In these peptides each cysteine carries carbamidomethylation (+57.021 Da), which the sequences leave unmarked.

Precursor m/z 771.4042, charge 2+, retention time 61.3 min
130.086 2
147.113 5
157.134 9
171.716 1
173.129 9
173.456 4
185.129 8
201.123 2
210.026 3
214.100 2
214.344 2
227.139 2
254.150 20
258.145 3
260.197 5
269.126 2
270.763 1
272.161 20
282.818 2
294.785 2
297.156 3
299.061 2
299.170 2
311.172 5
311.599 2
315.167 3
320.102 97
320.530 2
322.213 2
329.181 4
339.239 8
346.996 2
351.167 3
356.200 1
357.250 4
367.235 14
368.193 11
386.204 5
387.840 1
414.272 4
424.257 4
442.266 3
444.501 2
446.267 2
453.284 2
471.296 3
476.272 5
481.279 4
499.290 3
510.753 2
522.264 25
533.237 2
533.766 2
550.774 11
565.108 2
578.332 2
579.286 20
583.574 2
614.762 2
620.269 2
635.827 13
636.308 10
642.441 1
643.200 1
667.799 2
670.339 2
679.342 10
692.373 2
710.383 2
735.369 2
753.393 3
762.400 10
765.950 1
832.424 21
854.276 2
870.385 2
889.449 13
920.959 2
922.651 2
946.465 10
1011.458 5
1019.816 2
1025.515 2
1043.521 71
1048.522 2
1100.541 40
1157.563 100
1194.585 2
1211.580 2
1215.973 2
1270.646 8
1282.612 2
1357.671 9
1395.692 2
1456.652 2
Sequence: ALSIGGPGGPVCSEIK
ID confidence: very high
PTMs: only the fixed ones | Intensity explained: 71% | Measured neutral mass: 1540.794 Da | Order not fixed by the main ion series: A1-L2, S13-E14
Assigned peaks: 130.086 y1-NH3 | 147.113 y1 | 157.134 a2 | 173.129 internal LS-CO | 185.129 b2 | 201.123 internal LS | 254.150 b3-H2O | 258.145 internal SIG | 260.197 y2 | 269.126 internal GGPG | 272.161 b3 | 311.172 internal GGPV | 315.167 internal SIGG | 367.235 b4-H2O | 414.272 a5 | 424.257 b5-H2O | 442.266 b5 | 471.296 a6 | 476.272 y4 | 481.279 b6-H2O | 499.290 b6 | 522.264 y10²⁺ | 550.774 y11²⁺ | 578.332 b7-H2O | 579.286 y12²⁺ | 635.827 y13²⁺ | 636.308 y5 | 670.339 y14-H2O²⁺ | 679.342 y14²⁺ | 692.373 b9-H2O | 710.383 b9 | 735.369 y6 | 762.400 precursor-H2O²⁺ | 832.424 y7 | 889.449 y8 | 946.465 y9 | 1025.515 y10-H2O | 1043.521 y10 | 1048.522 b12-H2O | 1100.541 y11 | 1157.563 y12 | 1270.646 y13 | 1282.612 b14 | 1357.671 y14 | 1395.692 b15

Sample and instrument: The sample originates from Dehalococcoides mccartyi CBDB1. Urea lysis with freeze/thaw and sonication, DTT/IAA, trypsin digestion, C18 desalting; acetyl-lysine peptides enriched with PTMScan antibody beads; nanoLC C18 100 min gradient, Orbitrap Fusion or Q Exactive HF, HCD data-dependent acquisition. Protein cleavage by trypsin.